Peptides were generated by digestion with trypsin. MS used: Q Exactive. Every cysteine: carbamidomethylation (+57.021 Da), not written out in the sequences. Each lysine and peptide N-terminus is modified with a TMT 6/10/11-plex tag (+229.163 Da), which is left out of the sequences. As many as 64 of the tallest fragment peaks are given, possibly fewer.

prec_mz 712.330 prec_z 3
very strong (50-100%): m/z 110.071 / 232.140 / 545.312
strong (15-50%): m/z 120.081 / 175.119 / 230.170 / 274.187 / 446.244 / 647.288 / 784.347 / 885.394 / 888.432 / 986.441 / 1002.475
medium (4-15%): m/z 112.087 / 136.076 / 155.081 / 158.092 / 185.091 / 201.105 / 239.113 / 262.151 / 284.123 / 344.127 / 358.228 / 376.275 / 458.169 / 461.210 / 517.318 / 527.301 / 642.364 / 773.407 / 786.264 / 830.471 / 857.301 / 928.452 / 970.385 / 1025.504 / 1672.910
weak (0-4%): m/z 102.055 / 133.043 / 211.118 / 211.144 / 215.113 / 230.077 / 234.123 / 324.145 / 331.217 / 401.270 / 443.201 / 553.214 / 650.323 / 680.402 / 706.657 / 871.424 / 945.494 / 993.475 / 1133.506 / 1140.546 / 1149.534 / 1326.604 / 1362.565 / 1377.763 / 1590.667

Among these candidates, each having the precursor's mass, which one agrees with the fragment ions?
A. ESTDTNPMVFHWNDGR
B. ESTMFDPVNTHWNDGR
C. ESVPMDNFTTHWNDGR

Chosen: C (ESVPMDNFTTHWNDGR). Series b and y, matched ions: 7 for A, 9 for B and 18 for C.

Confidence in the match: 99%
Assigned peaks:
m/z 102.055: Imm-E
m/z 110.071: Imm-H
m/z 112.087: Imm-R-NH3
m/z 120.081: Imm-F
m/z 158.092: y1-NH3
m/z 175.119: y1
m/z 211.118: int(TH-CO)
m/z 215.113: y2-NH3
m/z 230.077: int(DN)
m/z 230.170: tag ion
m/z 232.140: y2
m/z 239.113: int(TH)
m/z 324.145: y5++
m/z 331.217: a1
m/z 344.127: int(PMD)
m/z 443.201: y7++
m/z 446.244: b2
m/z 458.169: int(PMDN)
m/z 461.210: y4
m/z 517.318: a3
m/z 527.301: b3-H2O
m/z 545.312: b3
m/z 553.214: int(HWND)
m/z 642.364: b4
m/z 647.288: y5
m/z 706.657: precursor-NH3+++
m/z 773.407: b5
m/z 784.347: y6
m/z 885.394: y7
m/z 888.432: b6
m/z 986.441: y8
m/z 1002.475: b7
m/z 1133.506: y9
m/z 1149.534: b8
m/z 1590.667: y13